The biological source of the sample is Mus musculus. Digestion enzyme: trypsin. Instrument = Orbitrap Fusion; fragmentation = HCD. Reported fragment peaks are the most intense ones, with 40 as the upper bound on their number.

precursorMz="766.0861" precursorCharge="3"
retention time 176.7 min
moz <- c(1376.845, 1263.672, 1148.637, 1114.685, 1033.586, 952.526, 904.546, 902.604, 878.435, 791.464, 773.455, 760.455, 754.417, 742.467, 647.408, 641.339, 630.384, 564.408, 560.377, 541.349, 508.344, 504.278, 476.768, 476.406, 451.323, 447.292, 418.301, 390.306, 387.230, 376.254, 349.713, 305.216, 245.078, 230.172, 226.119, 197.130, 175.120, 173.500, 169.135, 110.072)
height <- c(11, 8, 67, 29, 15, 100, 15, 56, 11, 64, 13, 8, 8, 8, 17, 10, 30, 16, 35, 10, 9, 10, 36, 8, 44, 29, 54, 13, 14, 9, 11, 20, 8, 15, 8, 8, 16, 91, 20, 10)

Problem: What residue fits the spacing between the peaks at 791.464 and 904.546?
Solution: Spacing 113.082 -> leucine or isoleucine (L/I), residue mass 113.084.

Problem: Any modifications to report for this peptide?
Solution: Yes, as follows: a TMTpro tag on the N-terminus.

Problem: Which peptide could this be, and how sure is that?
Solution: [TMTpro]-AAISSGIEDPVPTLHLTDR [high]

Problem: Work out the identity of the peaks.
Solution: 175.120 y1, 504.278 y4, 641.339 y5, 754.417 y6, 952.526 y8, 476.768 y8(2+), 1148.637 y10, 1263.672 y11, 376.254 b1, 447.292 b2, 560.377 b3, 647.408 b4, 791.464 b6, 904.546 b7, 1033.586 b8, 773.455 b6-H2O, 169.135 int. PV-CO, 197.130 int. PV, 245.078 int. ED, 110.072 imm H, 305.216 tag ion

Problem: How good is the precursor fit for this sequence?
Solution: A theoretical m/z of 766.0871 puts the error at -1.3 ppm.

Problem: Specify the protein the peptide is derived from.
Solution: CCR4-NOT transcription complex subunit 3 (Cnot3, Q8K0V4), residues 548 to 566.

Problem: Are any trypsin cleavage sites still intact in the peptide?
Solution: None present.